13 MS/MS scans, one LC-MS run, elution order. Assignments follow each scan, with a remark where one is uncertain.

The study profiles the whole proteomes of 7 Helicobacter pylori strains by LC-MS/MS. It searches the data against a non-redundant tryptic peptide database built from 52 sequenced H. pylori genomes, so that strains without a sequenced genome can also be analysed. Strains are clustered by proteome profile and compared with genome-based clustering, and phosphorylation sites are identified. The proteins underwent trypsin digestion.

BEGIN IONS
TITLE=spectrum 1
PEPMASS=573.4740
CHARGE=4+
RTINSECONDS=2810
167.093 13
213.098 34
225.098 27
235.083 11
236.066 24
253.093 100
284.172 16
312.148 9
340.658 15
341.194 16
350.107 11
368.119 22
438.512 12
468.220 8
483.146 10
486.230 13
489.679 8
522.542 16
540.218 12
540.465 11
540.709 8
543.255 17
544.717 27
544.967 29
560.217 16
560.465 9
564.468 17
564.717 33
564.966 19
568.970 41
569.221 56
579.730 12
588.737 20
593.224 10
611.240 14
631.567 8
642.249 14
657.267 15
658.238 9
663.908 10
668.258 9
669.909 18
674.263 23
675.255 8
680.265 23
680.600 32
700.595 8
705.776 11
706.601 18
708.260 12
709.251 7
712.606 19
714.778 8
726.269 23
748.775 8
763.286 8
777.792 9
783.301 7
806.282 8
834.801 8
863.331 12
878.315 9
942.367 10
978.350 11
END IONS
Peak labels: none made
Shortlist: unknown

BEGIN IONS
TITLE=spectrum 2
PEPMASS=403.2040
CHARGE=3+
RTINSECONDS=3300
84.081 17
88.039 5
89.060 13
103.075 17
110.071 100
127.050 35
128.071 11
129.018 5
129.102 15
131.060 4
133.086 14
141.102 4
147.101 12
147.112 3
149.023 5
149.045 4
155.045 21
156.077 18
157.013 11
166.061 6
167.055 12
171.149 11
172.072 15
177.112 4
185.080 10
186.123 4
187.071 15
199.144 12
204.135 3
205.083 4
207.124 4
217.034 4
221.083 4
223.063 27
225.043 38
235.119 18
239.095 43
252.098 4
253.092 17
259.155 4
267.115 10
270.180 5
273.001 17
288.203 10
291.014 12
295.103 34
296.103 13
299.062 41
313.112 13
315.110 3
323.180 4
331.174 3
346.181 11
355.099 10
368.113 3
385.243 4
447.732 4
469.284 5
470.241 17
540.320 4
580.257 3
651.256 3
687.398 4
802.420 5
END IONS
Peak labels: 84.08 [imm(K-NH3)], 88.04 [imm(D)], 110.07 [imm(H)], 129.10 [y1-H2O], 147.11 [y1], 155.05 [b2-NH3], 172.07 [b2], 252.10 [b3-NH3], 346.18 [y8³⁺], 469.28 [y3], 470.24 [y7²⁺], 540.32 [y4], 651.26 [b6-NH3], 687.40 [y5], 802.42 [y6]
Shortlist:
* GNPHDFAH[+57.0215]KK, 55%
* GNPHDFAHK[+57.0215]K, 20%
Same sequence; the site is what is uncertain.

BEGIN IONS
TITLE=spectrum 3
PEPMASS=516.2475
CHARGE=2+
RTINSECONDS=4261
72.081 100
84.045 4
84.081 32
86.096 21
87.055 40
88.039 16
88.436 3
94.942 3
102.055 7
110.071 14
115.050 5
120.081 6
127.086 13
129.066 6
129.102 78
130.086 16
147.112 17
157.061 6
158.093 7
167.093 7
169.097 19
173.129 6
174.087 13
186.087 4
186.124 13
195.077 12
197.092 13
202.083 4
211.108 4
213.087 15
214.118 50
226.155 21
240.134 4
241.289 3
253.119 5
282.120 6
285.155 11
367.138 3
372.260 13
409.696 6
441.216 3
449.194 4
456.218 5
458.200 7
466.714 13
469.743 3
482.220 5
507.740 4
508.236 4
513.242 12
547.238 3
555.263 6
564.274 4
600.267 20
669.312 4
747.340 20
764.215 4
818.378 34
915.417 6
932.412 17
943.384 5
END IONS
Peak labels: 72.08 [imm(V)], 84.08 [imm(K-NH3)], 87.06 [imm(N)], 88.04 [imm(D)], 110.07 [imm(H)], 120.08 [imm(F)], 129.10 [y1-H2O], 130.09 [y1-NH3], 147.11 [y1], 158.09 [int(NA-CO)], 186.09 [int(NA)], 186.12 [a2], 197.09 [b2-NH3], 214.12 [b2], 282.12 [int(SH[+57.0215])], 285.16 [b3], 367.14 [int(H[+57.0215]GD)], 409.70 [y7²⁺], 458.20 [y8-NH3²⁺], 466.71 [y8²⁺], 507.74 [parent-NH3²⁺], 513.24 [y4], 600.27 [y5], 747.34 [y6], 818.38 [y7], 932.41 [y8]
Shortlist:
* VNAFSH[+57.0215]GDK, 60%
* VNAFSHGD[+57.0215]K, 10%
Same sequence; the site is what is uncertain.

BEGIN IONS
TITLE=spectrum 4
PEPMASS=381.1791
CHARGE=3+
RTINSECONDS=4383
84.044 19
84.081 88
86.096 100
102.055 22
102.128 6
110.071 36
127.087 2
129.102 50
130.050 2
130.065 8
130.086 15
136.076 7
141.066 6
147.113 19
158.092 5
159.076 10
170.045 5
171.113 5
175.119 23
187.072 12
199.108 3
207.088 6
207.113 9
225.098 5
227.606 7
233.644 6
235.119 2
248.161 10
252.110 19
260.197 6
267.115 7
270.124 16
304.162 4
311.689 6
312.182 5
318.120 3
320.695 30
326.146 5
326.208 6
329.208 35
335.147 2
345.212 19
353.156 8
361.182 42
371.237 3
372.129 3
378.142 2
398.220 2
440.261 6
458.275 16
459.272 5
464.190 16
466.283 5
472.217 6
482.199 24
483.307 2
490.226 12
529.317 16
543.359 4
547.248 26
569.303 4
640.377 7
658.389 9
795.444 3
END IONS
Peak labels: 84.04 [imm(E-H2O)], 86.10 [imm(L/I)], 102.06 [imm(E)], 110.07 [imm(H)], 158.09 [y1-NH3], 175.12 [y1], 252.11 [b2], 304.16 [y2], 335.15 [b3-H2O], 353.16 [b3], 361.18 [y3], 464.19 [b4-H2O], 472.22 [y4-H2O], 482.20 [b4], 490.23 [y4], 547.25 [y5]
Shortlist:
* [+57.0215]-GHTELGEGER, 45%
* GH[+57.0215]TELGEGER, 30%
Same sequence; the site is what is uncertain.

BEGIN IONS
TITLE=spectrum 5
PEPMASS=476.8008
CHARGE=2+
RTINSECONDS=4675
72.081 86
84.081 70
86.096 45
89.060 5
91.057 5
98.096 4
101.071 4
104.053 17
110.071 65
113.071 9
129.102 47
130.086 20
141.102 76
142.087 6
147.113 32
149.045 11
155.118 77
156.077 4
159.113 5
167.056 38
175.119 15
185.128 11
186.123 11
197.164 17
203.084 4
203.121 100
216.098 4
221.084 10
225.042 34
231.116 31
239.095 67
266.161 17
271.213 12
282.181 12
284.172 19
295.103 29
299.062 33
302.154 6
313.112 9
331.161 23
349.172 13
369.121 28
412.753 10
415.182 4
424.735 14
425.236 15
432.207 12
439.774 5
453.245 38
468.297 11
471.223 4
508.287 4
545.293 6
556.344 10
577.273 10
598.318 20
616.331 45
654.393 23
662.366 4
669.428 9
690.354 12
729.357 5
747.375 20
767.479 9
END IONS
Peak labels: 72.08 [imm(V)], 84.08 [imm(K-NH3)], 86.10 [imm(L/I)], 110.07 [imm(H)], 129.10 [y1-H2O], 130.09 [y1-NH3], 147.11 [y1], 266.16 [y2-H2O], 271.21 [a2], 282.18 [b2-NH3], 284.17 [y2], 556.34 [b5], 654.39 [y6], 669.43 [b6], 767.48 [y7]
Shortlist:
* K[+57.0215]ITGVLHK, 35%
* [+57.0215]-KITGVLHK, 25%
Same sequence; the site is what is uncertain.

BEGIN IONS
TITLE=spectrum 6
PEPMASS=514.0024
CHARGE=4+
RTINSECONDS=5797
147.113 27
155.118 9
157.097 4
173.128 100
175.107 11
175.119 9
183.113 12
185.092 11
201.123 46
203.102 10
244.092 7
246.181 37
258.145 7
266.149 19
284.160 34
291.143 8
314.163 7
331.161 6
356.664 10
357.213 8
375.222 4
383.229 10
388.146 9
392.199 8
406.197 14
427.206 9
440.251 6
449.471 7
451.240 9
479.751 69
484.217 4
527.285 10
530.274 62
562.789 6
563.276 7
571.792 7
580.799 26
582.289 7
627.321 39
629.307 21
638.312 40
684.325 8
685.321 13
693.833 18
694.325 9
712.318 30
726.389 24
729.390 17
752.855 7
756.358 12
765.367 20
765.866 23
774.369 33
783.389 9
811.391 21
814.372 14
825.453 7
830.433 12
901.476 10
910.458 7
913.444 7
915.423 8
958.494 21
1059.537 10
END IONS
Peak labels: none made
Shortlist: not identified

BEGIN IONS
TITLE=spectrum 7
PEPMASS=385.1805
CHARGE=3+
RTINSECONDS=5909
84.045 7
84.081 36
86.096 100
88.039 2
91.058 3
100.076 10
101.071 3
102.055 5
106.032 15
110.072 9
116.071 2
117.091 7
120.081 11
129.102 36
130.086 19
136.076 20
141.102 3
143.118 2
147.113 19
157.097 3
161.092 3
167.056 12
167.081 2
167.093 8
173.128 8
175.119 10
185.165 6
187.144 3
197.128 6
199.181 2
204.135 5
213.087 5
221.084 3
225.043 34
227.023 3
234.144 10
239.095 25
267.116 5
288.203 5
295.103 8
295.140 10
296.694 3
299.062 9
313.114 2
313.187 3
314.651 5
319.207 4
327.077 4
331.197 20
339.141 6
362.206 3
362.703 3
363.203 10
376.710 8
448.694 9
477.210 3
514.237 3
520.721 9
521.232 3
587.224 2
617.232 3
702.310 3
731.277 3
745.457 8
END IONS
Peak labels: 84.08 [imm(K-NH3)], 86.10 [imm(L/I)], 88.04 [imm(D)], 110.07 [imm(H)], 129.10 [y1-H2O], 130.09 [y1-NH3], 136.08 [imm(Y)], 147.11 [y1], 173.13 [a2], 339.14 [int(SGH[+57.0215])], 448.69 [y6²⁺], 477.21 [y7²⁺], 520.72 [y8²⁺], 521.23 [y4-H2O], 587.22 [int(H[+57.0215]YDN)], 702.31 [y5]
Shortlist:
* ISGH[+57.0215]YDNYK, 70%

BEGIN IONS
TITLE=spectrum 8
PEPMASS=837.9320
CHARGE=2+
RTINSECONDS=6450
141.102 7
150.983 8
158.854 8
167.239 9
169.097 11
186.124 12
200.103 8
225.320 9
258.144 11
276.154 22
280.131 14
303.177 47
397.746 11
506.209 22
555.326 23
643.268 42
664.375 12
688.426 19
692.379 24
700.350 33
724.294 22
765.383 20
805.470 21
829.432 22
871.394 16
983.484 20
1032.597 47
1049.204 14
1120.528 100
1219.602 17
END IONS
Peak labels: 200.10 [b2], 258.14 [y2-H2O], 276.15 [y2], 506.21 [y4], 555.33 [b5], 643.27 [y5], 692.38 [b6], 700.35 [b12²⁺], 765.38 [y13-NH3²⁺], 805.47 [b7], 829.43 [parent-NH3²⁺], 983.48 [y8], 1032.60 [b9], 1120.53 [y9], 1219.60 [y10]
Shortlist:
* [+57.0215]-AAQKVHLNLHDDEK, 75%

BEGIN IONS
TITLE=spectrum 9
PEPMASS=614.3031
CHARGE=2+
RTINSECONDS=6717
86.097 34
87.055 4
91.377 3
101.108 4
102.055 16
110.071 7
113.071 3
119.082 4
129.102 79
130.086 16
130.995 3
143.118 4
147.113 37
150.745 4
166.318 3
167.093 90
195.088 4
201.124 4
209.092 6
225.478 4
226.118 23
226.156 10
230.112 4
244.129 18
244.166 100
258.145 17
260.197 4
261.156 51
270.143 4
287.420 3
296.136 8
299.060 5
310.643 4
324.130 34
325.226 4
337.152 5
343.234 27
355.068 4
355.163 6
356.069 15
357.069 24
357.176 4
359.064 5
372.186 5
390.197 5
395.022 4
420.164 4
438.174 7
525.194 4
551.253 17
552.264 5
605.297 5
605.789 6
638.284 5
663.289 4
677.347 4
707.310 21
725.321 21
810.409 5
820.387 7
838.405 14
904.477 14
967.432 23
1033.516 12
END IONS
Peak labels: 86.10 [imm(L/I)], 87.06 [imm(N)], 101.11 [imm(K)], 102.06 [imm(E)], 110.07 [imm(H)], 129.10 [y1-H2O], 130.09 [y1-NH3], 147.11 [y1], 167.09 [a1], 195.09 [b1], 201.12 [int(IS)], 244.13 [y2-NH3], 261.16 [y2], 296.14 [a2], 310.64 [b5-H2O²⁺], 324.13 [b2], 357.18 [int(ENI)], 372.19 [y3-H2O], 390.20 [y3], 420.16 [b3-H2O], 438.17 [b3], 551.25 [b4], 605.30 [parent-H2O²⁺], 605.79 [parent-NH3²⁺], 638.28 [b5], 677.35 [y6], 707.31 [b6-H2O], 725.32 [b6], 810.41 [a7], 820.39 [b7-H2O], 838.41 [b7], 904.48 [y8], 1033.52 [y9]
Shortlist:
* [+57.0215]-HENISSLENK, 50%
* H[+57.0215]ENISSLENK, 40%
Same sequence; the site is what is uncertain.

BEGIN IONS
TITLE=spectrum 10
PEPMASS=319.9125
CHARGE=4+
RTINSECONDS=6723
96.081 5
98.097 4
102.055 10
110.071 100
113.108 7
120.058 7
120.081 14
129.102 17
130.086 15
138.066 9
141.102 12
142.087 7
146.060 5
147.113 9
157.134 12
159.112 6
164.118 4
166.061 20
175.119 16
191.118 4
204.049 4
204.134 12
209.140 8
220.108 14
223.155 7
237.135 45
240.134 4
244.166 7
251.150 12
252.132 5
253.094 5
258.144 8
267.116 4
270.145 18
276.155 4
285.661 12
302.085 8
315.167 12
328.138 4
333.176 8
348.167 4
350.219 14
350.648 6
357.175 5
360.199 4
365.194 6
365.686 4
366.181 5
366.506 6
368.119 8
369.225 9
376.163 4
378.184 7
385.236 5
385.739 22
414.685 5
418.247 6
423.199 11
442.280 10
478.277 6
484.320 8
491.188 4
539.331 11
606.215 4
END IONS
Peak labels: 102.06 [imm(E)], 110.07 [imm(H)], 129.10 [y1-H2O], 130.09 [y1-NH3], 147.11 [y1], 209.14 [a2], 237.14 [b2], 258.14 [y2-H2O], 276.16 [y2], 350.22 [b3], 350.65 [y5²⁺], 365.19 [int(HLN)], 423.20 [int(LH[+57.0215]D)], 478.28 [int(HLNL)]
Shortlist:
* VHLNLH[+57.0215]DDEK, 35%
* VHLNLHDDE[+57.0215]K, 30%
* VHLNLHD[+57.0215]DEK, 5%
* VHLNLHDD[+57.0215]EK, 5%
Same sequence; the site is what is uncertain.

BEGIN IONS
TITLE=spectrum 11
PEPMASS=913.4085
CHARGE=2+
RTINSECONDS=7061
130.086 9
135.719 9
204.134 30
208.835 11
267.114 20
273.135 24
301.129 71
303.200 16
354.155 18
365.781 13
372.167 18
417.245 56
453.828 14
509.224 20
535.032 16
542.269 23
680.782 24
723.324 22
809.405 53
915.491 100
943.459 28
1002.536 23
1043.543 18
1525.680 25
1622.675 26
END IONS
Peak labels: 273.14 [a2], 301.13 [b2], 354.16 [b3-H2O], 372.17 [b3], 809.41 [y7], 1525.68 [y15]
Shortlist:
* WNANSGGLC[+57.0215]GAFKDEIS, 35%

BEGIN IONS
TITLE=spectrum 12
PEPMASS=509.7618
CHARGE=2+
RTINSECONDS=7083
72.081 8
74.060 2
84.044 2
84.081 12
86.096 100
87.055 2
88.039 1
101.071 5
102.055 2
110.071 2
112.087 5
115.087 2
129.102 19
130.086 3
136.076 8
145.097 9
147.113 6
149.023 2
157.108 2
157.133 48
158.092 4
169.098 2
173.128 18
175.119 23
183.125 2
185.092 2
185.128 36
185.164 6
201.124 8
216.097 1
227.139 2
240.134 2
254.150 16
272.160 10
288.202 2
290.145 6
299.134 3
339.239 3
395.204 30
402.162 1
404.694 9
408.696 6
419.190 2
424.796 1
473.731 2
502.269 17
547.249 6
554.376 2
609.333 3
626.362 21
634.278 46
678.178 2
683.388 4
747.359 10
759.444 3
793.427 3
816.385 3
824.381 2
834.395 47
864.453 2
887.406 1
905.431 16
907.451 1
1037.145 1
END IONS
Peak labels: 84.04 [imm(E-H2O)], 86.10 [imm(L/I)], 88.04 [imm(D)], 101.07 [imm(Q)], 102.06 [imm(E)], 112.09 [imm(R-NH3)], 157.11 [y1-H2O], 157.13 [a2], 158.09 [y1-NH3], 173.13 [int(SL-CO)], 175.12 [y1], 185.13 [b2], 201.12 [int(SL)], 216.10 [int(SQ)], 254.15 [b3-H2O], 272.16 [b3], 290.15 [y2], 402.16 [y3-NH3], 408.70 [y7-H2O²⁺], 419.19 [y3], 547.25 [y4], 634.28 [y5], 747.36 [y6], 816.39 [y7-H2O], 834.40 [y7], 905.43 [y8]
Shortlist:
* LASLSQEDR, 99%
Monoisotopic mass: 1017.5091 Da; Bond coverage: 8 of 8

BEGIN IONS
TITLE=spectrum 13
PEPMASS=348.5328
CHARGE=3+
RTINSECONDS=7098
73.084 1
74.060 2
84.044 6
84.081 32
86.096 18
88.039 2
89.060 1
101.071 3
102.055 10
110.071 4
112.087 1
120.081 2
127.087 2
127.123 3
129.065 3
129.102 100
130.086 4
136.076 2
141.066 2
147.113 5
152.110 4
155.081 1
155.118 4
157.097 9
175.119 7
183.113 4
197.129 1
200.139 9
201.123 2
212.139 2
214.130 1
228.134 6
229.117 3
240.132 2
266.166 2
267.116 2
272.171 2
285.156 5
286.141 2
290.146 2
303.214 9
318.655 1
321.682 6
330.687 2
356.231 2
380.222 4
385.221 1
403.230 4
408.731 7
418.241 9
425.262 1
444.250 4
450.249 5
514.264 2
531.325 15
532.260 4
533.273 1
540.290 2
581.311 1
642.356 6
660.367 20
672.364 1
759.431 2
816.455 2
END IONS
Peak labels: 74.06 [y1²⁺], 84.04 [imm(E-H2O)], 84.08 [imm(K-NH3)], 86.10 [imm(L/I)], 88.04 [imm(D)], 101.07 [int(AG-CO)], 102.06 [imm(E)], 112.09 [imm(R-NH3)], 129.07 [int(AG)], 129.10 [a1], 130.09 [y1-NH3], 147.11 [y1], 152.11 [y2²⁺], 157.10 [b1], 200.14 [a2], 201.12 [int(VE-CO)], 228.13 [b2], 229.12 [int(VE)], 266.17 [y4²⁺], 285.16 [b3], 286.14 [int(GVE)], 303.21 [y2], 321.68 [y5-H2O²⁺], 330.69 [y5²⁺], 380.22 [y6²⁺], 385.22 [int(LDR)], 408.73 [y7²⁺], 418.24 [y3], 444.25 [y8²⁺], 514.26 [int(ELDR)], 531.33 [y4], 642.36 [y5-H2O], 660.37 [y5], 759.43 [y6], 816.46 [y7]
Shortlist:
* [+57.0215]-VAGVELDRK, 90%
Monoisotopic mass: 1042.5771 Da; Bond coverage: 8 of 8